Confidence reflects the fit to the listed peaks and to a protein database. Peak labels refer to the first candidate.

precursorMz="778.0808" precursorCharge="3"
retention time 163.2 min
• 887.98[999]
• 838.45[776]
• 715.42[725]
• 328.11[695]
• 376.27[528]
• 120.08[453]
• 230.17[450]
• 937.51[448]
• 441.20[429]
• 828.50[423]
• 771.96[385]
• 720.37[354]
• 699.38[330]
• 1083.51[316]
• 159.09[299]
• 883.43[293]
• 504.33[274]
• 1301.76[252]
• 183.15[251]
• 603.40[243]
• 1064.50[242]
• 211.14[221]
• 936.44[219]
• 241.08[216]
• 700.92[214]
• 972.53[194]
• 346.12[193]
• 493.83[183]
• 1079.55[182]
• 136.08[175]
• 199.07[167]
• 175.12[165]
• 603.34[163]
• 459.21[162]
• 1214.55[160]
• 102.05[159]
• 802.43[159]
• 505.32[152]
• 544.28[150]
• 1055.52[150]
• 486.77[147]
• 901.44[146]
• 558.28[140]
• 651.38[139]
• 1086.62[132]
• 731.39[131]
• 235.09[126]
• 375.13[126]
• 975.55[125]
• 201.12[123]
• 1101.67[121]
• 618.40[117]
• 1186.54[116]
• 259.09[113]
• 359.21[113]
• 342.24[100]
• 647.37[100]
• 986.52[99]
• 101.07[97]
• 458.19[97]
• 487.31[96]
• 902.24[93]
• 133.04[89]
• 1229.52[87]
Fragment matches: y1 +R (175.12), y6++ (493.83), y9 +AED (1301.76), y9++ (651.38), y10++ +V (700.92), y12++ +C(+57.02)D (838.45), y13++ +V (887.98), y14++ +V (937.51), b2 +(+42.01)-SE (259.09), b3 +S (346.12), b4 +L (459.21), b5 +V (558.28), b17++ (1079.55), b2-H2O (241.08), b3-H2O (328.11), b4-H2O (441.20), a1 (102.05), internal VC(+57.02)D (375.13), imm(C(cam)) (133.04), cleaved tag (230.17)
Possible sequences:
#1 (+42.01)-SESLVVC(+57.02)DVAEDLVEK(+229.16)LR | confident, 99%
Molecular formula: C97[13C]4H171N24[15N]O35S
Calculated monoisotopic mass: 2331.2195 Da
Error: +0.5 ppm
Intensity explained: 40%
Cleavages seen: 9 of 17
Taxon: Felis catus
Measured neutral mass: 2331.221 Da
Probably co-isolated: (+229.16)-EMLQALGLASIDELIEK(+229.16) (3+), giving y1 (376.27), y2 (505.32), b3 (603.34), y3 (618.40), b4 (731.39), b5 (802.43), b7 (972.53), y6 (975.55)

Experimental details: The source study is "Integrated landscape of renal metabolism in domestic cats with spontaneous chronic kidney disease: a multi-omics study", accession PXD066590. The sample comes from Felis catus. Experimental condition: material: kidney cortex. The protease used was trypsin. Source instrument: Orbitrap Fusion Lumos.